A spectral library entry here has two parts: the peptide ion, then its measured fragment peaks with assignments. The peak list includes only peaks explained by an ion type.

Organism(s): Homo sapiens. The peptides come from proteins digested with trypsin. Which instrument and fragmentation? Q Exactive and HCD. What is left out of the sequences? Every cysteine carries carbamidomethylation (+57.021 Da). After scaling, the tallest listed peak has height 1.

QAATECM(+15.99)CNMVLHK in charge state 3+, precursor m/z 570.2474
101.071  0.16 a1
110.071  0.82 imm(H)
129.102  0.62 y1-H2O
130.086  0.32 y1-NH3
133.043  0.49 imm(C(cam))
147.113  0.53 y1
172.108  0.29 a2
182.092  0.20 b2-H2O
183.076  0.24 b2-NH3
254.113  0.18 b3-NH3
266.161  0.44 y2-H2O
284.172  1.00 y2
354.177  0.17 b4-H2O
355.160  0.22 b4-NH3
397.255  0.71 y3
483.218  0.33 b5-H2O
496.324  0.50 y4
572.755  0.22 y9-CH4SO^2
604.755  0.52 y9^2
627.364  0.44 y5
643.248  0.20 b6-H2O
660.271  0.31 y10-H2O^2
669.276  0.21 y10^2
719.798  0.16 y11^2
741.404  0.44 y6
755.323  0.23 y12^2
790.285  0.21 b7-H2O
884.412  0.23 y7-NH3
901.434  0.74 y7
984.467  0.20 y8-CH4SO
Chance of being right: 99%